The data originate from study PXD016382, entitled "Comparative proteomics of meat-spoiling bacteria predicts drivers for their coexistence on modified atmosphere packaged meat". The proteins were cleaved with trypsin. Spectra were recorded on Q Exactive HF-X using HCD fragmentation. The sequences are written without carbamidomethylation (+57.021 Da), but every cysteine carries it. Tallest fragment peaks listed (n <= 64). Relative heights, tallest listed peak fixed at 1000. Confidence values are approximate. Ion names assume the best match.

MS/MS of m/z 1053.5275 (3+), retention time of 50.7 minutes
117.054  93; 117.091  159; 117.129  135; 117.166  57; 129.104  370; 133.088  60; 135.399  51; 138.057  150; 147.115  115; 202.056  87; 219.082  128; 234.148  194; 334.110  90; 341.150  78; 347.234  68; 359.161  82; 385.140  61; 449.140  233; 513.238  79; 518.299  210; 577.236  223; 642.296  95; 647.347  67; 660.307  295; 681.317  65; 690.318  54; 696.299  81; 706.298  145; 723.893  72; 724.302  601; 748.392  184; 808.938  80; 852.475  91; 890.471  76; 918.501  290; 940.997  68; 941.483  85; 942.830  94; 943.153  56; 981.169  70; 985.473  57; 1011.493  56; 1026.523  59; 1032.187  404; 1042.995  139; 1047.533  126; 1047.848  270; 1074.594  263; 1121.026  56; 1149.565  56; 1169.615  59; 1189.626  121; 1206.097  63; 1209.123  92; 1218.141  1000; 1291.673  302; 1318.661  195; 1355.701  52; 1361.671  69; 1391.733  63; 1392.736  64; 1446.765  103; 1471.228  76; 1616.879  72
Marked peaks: y1 (147.115), y2 (234.148), y3 (347.234), y5 (518.299), y6 (647.347), y7 (748.392), y9 (918.501), y11 (1074.594), y12 (1189.626), y13 (1318.661), y14 (1446.765), y14²⁺ (723.893), y16 (1616.879), y16²⁺ (808.938), y17²⁺ (890.471), y18²⁺ (940.997), y23²⁺ (1169.615), y24²⁺ (1218.141), y25²⁺ (1291.673), y26²⁺ (1355.701), b2 (219.082), b3 (334.110), b4 (449.140), b5 (577.236), b6 (724.302), b13²⁺ (690.318), b18²⁺ (985.473), b19²⁺ (1042.995), b21²⁺ (1121.026), b22²⁺ (1149.565), b23²⁺ (1206.097), y1-H2O (129.104), y24-H2O²⁺ (1209.123), b4-CH4SO (385.140), b5-CH4SO (513.238), b6-CH4SO (660.307), b6-H2O (706.298), b13-H2O²⁺ (681.317), p-CH4SO³⁺ (1032.187), p-H2O³⁺ (1047.533), p-NH3³⁺ (1047.848), internal PGGE (341.150), internal DDK (359.161)
Best hit: AM[+15.9949]DDKFPGGETLTYGLKEDGVGITEGNLSK, 0.99
Chemical formula: C136H216N34O50S
Calculated mass: 3157.5125 Da
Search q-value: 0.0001
Protein match: BMP family protein (RAK27_06530, A0AAW9JUP6)
Protein positions: 297-326
Neutral mass: 3157.561 Da
Order taken from the database: A1-M2, G8-L12, G15-L16, G20-V21, G26-N27